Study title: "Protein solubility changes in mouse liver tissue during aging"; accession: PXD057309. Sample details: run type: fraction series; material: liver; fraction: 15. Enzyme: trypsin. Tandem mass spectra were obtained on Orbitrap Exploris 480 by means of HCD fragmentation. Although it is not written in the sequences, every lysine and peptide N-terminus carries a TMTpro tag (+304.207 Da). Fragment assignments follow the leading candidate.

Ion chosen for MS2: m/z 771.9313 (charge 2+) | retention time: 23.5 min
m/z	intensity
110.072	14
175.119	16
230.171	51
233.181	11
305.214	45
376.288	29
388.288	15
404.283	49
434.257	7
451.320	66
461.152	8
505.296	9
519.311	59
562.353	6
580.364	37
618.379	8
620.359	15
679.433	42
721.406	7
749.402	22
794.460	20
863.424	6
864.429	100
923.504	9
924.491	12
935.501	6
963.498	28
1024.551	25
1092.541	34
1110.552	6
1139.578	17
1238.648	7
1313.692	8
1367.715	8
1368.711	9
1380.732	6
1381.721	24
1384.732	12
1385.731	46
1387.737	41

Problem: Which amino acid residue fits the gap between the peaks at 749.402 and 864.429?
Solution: The interval measures 115.027 and matches aspartate (D), residue mass 115.027.

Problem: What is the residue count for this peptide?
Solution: The peptide is 8 residues long.

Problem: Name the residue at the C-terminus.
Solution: Lysine [K].

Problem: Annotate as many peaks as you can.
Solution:
864.429	b5
451.320	y1
519.311	b2
404.283	b1
305.214	tag ion
679.433	y3
580.364	y2
1092.541	b7
376.288	a1
963.498	b6
1024.551	y6
749.402	b4
794.460	y4
1139.578	y7
620.359	b3
923.504	y5
461.152	internal DTED
721.406	a4
935.501	a6
562.353	y2-H2O

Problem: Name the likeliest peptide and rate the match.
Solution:
  VDTEDVEK | 0.99

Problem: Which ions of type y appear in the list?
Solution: y1, y2, y3, y4, y5, y6 and y7.

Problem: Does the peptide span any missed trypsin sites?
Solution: Zero.

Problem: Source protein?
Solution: SUMO-activating enzyme subunit 1 (Sae1, Q9R1T2), residues 114 to 121.